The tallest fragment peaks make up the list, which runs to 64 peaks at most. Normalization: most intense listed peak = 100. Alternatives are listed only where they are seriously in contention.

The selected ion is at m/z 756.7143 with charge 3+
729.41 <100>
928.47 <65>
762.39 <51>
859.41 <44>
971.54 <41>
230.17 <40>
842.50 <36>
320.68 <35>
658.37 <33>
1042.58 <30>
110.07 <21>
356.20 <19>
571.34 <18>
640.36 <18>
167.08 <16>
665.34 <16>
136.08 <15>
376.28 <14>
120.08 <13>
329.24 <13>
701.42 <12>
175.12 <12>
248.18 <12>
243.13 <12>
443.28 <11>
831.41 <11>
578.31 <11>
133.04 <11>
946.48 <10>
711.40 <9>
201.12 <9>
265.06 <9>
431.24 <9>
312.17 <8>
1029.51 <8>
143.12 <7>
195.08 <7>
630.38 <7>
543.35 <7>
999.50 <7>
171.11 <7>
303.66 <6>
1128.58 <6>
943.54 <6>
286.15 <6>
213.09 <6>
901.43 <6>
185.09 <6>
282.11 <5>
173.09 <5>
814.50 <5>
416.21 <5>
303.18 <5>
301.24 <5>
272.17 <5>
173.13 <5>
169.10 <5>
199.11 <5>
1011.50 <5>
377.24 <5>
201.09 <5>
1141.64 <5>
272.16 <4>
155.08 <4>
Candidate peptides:
  (+229.16)-VNQSALEAVTPS(+79.97)PSFQQR | 95%
Modified residues: a TMT 6/10/11-plex tag on the N-terminus and phosphorylation on S12; Chemical formula: C92[13C]4H156N26[15N]O34P; Error: +2.7 ppm; Intensity explained: 74%; From protein: DCC-interacting protein 13-alpha (Appl1, Q8K3H0); Protein's organism: Mus musculus
Peak labels: 120.08 imm F | 143.12 int. AV-CO | 167.08 int. PS-H2O | 171.11 int. AV | 173.09 int. EA-CO | 173.13 int. VT-CO | 175.12 y1 | 185.09 int. PS | 199.11 int. TP | 201.09 int. EA | 201.12 int. VT | 230.17 tag ion | 243.13 int. LE | 265.06 int. PS(+79.97) | 272.16 int. SAL | 286.15 y2-NH3 | 301.24 a1 | 303.18 y2 | 329.24 b1 | 416.21 y7-H3PO4++ | 431.24 y3 | 443.28 b2 | 543.35 a3 | 571.34 b3 | 578.31 y4 | 630.38 a4 | 640.36 b4-H2O | 658.37 b4 | 665.34 y5 | 701.42 a5 | 711.40 b5-H2O | 729.41 b5 | 762.39 y6 | 814.50 a6 | 831.41 y7-H3PO4 | 842.50 b6 | 928.47 y8-H3PO4 | 943.54 a7 | 971.54 b7 | 1029.51 y9-H3PO4 | 1042.58 b8 | 1128.58 y10-H3PO4 | 1141.64 b9

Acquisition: Species: Mus musculus. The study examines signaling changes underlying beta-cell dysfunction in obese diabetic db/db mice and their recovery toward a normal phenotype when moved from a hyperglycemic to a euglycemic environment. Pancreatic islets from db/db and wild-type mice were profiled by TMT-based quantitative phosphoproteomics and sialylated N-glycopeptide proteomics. Islet proteins digested, TMT labeled, sequential TiO2 enrichment of phosphopeptides and formerly sialylated N-linked glycopeptides; LC-MS/MS on Orbitrap Fusion Lumos and Q Exactive HF. Conditions of this sample: strain: C57BL/6J; material: pancreatic islets.